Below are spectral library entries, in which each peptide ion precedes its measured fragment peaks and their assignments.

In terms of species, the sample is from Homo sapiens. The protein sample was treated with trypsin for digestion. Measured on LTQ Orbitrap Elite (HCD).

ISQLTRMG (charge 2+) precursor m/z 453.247
120.081 10
129.102 8
136.076 10
173.128 20 a2
185.165 8
187.108 13
201.124 12 b2
216.098 12 internal-SQ
311.172 5 b3-H2O
329.182 4 b3
344.184 16 y6-H2O^2
347.751 4
358.695 3
359.690 8
363.180 7 y3
383.291 5
397.286 6
414.247 6
417.222 20
439.829 6
444.227 4
464.228 33 y4
482.274 7
553.317 8
577.312 49 y5
586.326 4
673.350 4
677.346 4
687.357 4 y6-H2O
688.346 15 y6-NH3
694.500 3
701.350 8
705.371 42 y6
773.408 4
774.393 11 y7-H2O
775.383 10 y7-NH3
792.401 100 y7
793.569 4
802.375 3
806.384 6
Posterior probability: 99%